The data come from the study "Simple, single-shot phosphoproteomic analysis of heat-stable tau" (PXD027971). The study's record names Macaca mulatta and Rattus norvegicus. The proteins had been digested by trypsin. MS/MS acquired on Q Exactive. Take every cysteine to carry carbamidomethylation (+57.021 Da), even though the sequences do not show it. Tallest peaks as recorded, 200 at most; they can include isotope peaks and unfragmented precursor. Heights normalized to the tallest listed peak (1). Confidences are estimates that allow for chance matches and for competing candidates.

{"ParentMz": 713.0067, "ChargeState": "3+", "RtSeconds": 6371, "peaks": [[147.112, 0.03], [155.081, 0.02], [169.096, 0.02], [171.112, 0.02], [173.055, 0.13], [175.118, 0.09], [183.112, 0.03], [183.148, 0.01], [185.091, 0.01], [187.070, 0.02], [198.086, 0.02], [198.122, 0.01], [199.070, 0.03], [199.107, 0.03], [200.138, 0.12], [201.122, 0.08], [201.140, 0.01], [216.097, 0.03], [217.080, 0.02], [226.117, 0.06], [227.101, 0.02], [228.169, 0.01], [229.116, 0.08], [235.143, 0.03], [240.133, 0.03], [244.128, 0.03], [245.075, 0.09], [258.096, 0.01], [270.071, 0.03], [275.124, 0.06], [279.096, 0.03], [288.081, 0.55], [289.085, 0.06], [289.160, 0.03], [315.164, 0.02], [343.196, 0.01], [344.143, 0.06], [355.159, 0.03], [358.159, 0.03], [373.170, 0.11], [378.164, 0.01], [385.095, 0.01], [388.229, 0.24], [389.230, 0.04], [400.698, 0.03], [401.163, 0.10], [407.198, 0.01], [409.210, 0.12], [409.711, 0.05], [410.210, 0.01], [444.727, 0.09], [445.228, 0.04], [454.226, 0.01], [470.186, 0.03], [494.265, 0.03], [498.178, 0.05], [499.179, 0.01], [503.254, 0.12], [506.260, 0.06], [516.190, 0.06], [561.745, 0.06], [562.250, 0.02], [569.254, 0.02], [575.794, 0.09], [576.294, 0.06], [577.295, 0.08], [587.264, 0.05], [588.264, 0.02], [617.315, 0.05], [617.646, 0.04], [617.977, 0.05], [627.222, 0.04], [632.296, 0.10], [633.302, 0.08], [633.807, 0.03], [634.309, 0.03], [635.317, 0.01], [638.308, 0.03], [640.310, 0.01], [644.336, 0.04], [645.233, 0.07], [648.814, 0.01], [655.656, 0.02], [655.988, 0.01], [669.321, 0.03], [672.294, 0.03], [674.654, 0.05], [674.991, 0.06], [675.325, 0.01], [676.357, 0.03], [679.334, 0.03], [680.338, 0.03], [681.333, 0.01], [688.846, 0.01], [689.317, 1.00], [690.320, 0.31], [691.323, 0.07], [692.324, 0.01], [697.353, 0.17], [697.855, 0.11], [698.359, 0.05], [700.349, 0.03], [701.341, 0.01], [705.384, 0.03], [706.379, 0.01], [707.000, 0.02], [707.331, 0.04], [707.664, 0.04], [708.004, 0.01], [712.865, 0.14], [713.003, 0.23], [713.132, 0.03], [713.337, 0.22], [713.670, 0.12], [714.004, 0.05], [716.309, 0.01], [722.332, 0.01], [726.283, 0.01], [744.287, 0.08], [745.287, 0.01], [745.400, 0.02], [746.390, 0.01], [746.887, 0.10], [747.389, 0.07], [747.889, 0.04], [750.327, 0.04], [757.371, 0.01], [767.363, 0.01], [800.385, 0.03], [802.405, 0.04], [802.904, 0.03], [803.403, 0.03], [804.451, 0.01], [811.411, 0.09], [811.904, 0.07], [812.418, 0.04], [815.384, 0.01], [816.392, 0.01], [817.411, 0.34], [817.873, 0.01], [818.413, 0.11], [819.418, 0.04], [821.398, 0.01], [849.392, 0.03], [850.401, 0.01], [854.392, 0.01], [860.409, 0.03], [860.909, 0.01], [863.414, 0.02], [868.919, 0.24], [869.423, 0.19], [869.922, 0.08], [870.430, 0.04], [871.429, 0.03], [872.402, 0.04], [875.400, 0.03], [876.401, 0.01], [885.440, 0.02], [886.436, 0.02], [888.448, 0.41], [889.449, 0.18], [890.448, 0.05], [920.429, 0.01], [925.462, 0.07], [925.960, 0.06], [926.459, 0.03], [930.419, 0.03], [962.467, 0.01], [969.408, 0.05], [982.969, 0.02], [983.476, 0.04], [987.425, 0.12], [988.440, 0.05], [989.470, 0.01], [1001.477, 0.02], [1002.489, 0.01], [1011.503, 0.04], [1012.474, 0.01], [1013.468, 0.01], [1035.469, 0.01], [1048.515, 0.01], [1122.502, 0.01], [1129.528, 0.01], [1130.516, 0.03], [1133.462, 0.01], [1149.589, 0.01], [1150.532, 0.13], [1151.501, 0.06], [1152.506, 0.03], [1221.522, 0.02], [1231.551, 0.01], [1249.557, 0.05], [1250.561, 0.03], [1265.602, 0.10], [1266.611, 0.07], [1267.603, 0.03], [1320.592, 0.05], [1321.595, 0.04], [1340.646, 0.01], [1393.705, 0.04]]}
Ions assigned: 175.118: y(1) +R, 289.160: y(2) +N, 388.229: y(3) +V, 503.254: y(4) +D, 632.296: y(5) +E, 689.317: y(6) +G, 817.411: y(7) +K, 409.210: y(7)(2+), 888.448: y(8) +A, 444.727: y(8)(2+), 494.265: y(9)(2+) +V, 575.794: y(10)(2+) +Y, 1265.602: y(11) +D, 1393.705: y(12) +K, 697.353: y(12)(2+), 746.887: y(13)(2+) +V, 811.411: y(14)(2+) +E, 868.919: y(15)(2+) +D, 925.462: y(16)(2+) +L, 617.315: y(16)(3+), 982.969: y(17)(2+) +D, 655.656: y(17)(3+), 173.055: b(2) +N(deam)G, 288.081: b(3) +D, 401.163: b(4) +L, 516.190: b(5) +D, 645.233: b(6) +E, 872.402: b(8) +VK, 987.425: b(9) +D, 1249.557: b(11) +YV, 1320.592: b(12) +A, 817.873: b(15)(2+) +KGE, 875.400: b(16)(2+) +D, 672.294: y(6)-NH3, 800.385: y(7)-NH3, 400.698: y(7)-NH3(2+), 688.846: y(12)-NH3(2+), 802.405: y(14)-H2O(2+), 860.409: y(15)-NH3(2+), 270.071: b(3)-H2O, 498.178: b(5)-H2O, 627.222: b(6)-H2O, 726.283: b(7)-H2O, 854.392: b(8)-H2O, 969.408: b(9)-H2O, 1133.462: b(10)-NH3, 1231.551: b(11)-H2O, 373.170: a(4), 707.000: prec-H2O(3+), 707.331: prec-NH3(3+), 713.003: prec(3+), 171.112: int(VA), 187.070: int(GE), 200.138: int(AK), 201.122: int(DL-CO), 217.080: int(DE-CO), 228.169: int(VK), 229.116: int(DL), 244.128: int(KD), 245.075: int(DE), 279.096: int(DY), 315.164: int(KGE), 343.196: int(VKD), 344.143: int(DLD), 358.159: int(LDE), 378.164: int(DYV), 506.260: int(VKDY), 201.140: int(AK) 13C, 289.085: b(3) 13C, 389.230: y(3) 13C, 409.711: y(7)(2+) 13C, 410.210: y(7)(2+) 13C2, 445.228: y(8)(2+) 13C, 499.179: b(5)-H2O 13C, 576.294: y(10)(2+) 13C, 617.646: y(16)(3+) 13C, 617.977: y(16)(3+) 13C2, 633.302: y(5) 13C, 634.309: y(5) 13C2, 635.317: y(5) 13C3, 655.988: y(17)(3+) 13C, 690.320: y(6) 13C, 691.323: y(6) 13C2, 692.324: y(6) 13C3, 697.855: y(12)(2+) 13C, 698.359: y(12)(2+) 13C2, 707.664: prec-NH3(3+) 13C, 708.004: prec-NH3(3+) 13C2, 713.337: prec(3+) 13C, 713.670: prec(3+) 13C2, 714.004: prec(3+) 13C3, 747.389: y(13)(2+) 13C, 747.889: y(13)(2+) 13C2, 802.904: y(14)-H2O(2+) 13C, 803.403: y(14)-H2O(2+) 13C2, 818.413: y(7) 13C, 819.418: y(7) 13C2, 860.909: y(15)-NH3(2+) 13C, 869.423: y(15)(2+) 13C, 869.922: y(15)(2+) 13C2, 870.430: y(15)(2+) 13C3, 889.449: y(8) 13C, 890.448: y(8) 13C2, 925.960: y(16)(2+) 13C, 926.459: y(16)(2+) 13C2, 1250.561: b(11) 13C, 1266.611: y(11) 13C, 1321.595: b(12) 13C
Peptide candidates:
1) N(deam)GDLDEVKDYVAKGEDVNR | very high, 99%
Mass error: +0.5 ppm | Intensity explained: 77% | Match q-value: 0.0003 | Measured neutral mass: 2135.998 Da